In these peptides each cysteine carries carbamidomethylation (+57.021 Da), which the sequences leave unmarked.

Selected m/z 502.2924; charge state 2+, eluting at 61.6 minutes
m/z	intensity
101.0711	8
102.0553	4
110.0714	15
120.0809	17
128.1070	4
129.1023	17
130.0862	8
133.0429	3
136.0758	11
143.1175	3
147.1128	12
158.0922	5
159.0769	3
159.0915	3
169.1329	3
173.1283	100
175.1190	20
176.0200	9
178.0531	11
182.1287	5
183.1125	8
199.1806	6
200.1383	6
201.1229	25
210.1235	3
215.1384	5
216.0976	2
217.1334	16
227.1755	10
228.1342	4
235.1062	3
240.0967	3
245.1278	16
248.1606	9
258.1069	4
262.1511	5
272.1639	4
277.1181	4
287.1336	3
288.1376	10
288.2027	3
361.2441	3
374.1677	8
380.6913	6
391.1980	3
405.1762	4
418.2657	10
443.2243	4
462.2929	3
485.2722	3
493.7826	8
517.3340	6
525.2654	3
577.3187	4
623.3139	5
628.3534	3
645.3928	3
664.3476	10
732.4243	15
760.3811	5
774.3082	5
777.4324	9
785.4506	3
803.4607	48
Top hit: SIASQVGITK
Match confidence: 99%
Modified residues: none; Formula: C43H78N12O15; Monoisotopic mass: 1002.5710 Da; Matched intensity: 54%; Source protein: Copper-transporting ATPase 1 (Atp7a, Q64430); Taxon: Mus musculus
Assigned peaks:
101.0711	8	Q immonium
102.0553	4	n/a
110.0714	15	n/a
120.0809	17	n/a
128.1070	4	n/a
129.1023	17	y1-18
130.0862	8	y1-17
133.0429	3	n/a
136.0758	11	n/a
143.1175	3	n/a
147.1128	12	y1
158.0922	5	n/a
159.0769	3	int. AS
159.0915	3	n/a
169.1329	3	n/a
173.1283	100	a2
175.1190	20	n/a
176.0200	9	n/a
178.0531	11	n/a
182.1287	5	n/a
183.1125	8	b2-18
199.1806	6	n/a
200.1383	6	int. QV-28
201.1229	25	b2
210.1235	3	n/a
215.1384	5	int. IT
216.0976	2	int. SQ
217.1334	16	n/a
227.1755	10	n/a
228.1342	4	int. QV
235.1062	3	n/a
240.0967	3	n/a
245.1278	16	n/a
248.1606	9	y2
258.1069	4	n/a
262.1511	5	n/a
272.1639	4	b3
277.1181	4	n/a
287.1336	3	int. ASQ
288.1376	10	n/a
288.2027	3	n/a
361.2441	3	y3
374.1677	8	n/a
380.6913	6	n/a
391.1980	3	n/a
405.1762	4	n/a
418.2657	10	y4
443.2243	4	n/a
462.2929	3	n/a
485.2722	3	n/a
493.7826	8	p-17(2+)
517.3340	6	y5
525.2654	3	n/a
577.3187	4	n/a
623.3139	5	n/a
628.3534	3	n/a
645.3928	3	y6
664.3476	10	n/a
732.4243	15	y7
760.3811	5	n/a
774.3082	5	n/a
777.4324	9	n/a
785.4506	3	y8-18
803.4607	48	y8

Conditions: Taxonomy: Mus musculus. Conditions of this sample: genotype: wild type; material: lung; extract: integral membrane fraction (carbonate-extracted); time: adult. The digestion used trypsin.